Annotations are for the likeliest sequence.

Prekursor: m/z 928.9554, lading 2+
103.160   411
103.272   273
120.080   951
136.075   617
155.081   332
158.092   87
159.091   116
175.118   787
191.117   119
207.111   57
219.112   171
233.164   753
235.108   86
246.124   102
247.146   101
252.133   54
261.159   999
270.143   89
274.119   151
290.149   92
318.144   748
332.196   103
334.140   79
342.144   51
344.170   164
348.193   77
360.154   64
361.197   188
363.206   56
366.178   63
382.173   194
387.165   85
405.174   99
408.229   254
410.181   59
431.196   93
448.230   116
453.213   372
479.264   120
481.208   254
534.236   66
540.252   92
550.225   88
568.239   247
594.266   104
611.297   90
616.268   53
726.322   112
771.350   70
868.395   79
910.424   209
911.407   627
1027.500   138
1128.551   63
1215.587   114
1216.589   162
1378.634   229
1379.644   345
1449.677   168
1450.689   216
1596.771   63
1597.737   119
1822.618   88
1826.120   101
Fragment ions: immonium F (120.080) | immonium Y (136.075) | internal-PG (155.081) | y(1)-NH3 (158.092) | immonium W (159.091) | y(1) (175.118) | internal-FA-CO (191.117) | internal-AY-CO (207.111) | internal-FA (219.112) | a(2) (233.164) | internal-AY (235.108) | internal-SW-CO (246.124) | b(2) (261.159) | internal-SW (274.119) | internal-PGY (318.144) | internal-LFA (332.196) | y(2)-NH3 (344.170) | y(2) (361.197) | internal-FAY (382.173) | b(3) (408.229) | y(3)-NH3 (431.196) | y(3) (448.230) | b(4) (479.264) | internal-PGYY (481.208) | internal-PGYYS (568.239) | y(4)-NH3 (594.266) | y(4) (611.297) | y(7)-H2O (910.424) | y(7)-NH3 (911.407) | y(8) (1027.500) | y(9) (1128.551) | y(10) (1215.587) | y(10) 13C (1216.589) | y(11) (1378.634) | y(11) 13C (1379.644) | y(12) (1449.677) | y(12) 13C (1450.689) | y(13) (1596.771)
Peptide call: FLFAYSTVPGYYSWR
Conf.: 99%
PTMs: none | Molecular formula: C93H121N19O22 | Theoretical neutral mass: 1855.8934 Da | Error: +1.6 ppm | Protein match: Caspase-7 (CASP7, P55210) | Protein's organism: Homo sapiens | Cleavage: one end was not made by the enzyme

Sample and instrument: Biological source: Homo sapiens. The digesting enzyme was trypsin. MS instrument: LTQ Orbitrap Velos | fragmentation: HCD.